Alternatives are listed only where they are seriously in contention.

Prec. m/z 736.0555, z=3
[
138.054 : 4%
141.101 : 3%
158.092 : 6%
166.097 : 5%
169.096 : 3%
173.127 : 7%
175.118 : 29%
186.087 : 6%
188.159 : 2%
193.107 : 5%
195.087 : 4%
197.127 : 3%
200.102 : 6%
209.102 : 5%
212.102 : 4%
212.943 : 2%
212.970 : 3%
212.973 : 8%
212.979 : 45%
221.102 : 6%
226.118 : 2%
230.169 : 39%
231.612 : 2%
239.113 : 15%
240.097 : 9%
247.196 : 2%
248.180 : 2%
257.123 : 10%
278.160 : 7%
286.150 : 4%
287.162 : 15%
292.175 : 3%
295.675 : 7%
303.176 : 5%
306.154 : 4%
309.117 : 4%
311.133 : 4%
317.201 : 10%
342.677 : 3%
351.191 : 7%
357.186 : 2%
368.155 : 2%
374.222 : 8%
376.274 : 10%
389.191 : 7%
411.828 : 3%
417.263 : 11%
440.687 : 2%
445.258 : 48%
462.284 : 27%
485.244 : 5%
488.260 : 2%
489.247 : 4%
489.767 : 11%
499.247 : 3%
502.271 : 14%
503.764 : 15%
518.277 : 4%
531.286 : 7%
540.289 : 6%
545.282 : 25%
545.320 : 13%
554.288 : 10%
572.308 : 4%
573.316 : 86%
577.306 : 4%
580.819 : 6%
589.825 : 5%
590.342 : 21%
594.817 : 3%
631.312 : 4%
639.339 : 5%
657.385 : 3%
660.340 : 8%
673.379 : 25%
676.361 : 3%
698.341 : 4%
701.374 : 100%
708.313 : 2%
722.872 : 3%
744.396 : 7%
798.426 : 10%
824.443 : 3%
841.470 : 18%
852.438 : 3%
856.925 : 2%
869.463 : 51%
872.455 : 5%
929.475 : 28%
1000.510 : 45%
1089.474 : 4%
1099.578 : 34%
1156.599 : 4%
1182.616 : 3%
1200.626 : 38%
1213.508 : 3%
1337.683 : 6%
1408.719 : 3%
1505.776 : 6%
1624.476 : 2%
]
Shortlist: {"(ac)-ANFLGRPAFILSC(cam)EPDK(tmt)": "fairly confident"}
Formula: C97[13C]4H157N24[15N]O28S | Calculated monoisotopic mass: 2205.1455 Da | Precursor mass error: -0.4 ppm | Matched intensity: 30% | Cleavages seen: 6 of 16 | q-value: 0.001
Identified fragments: 200.102 = a2, 230.169 = whole tag, 342.677 = b6-NH3++, 351.191 = b6++, 376.274 = y1, 488.260 = b4, 545.282 = b5, 660.340 = y9-H2O++, 673.379 = a6, 701.374 = b6, 744.396 = y11-H2O++, 798.426 = b7, 841.470 = a8, 852.438 = b8-NH3, 869.463 = b8, 1337.683 = y9, 1408.719 = y10, 1505.776 = y11

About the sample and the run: The sample: organism: Eulimnogammarus verrucosus; material: whole body; setting: lake littoral, field collected. The protease here was trypsin. Acquired on Q Exactive HF. The software merged each recognised isotope cluster into one peak at charge 1.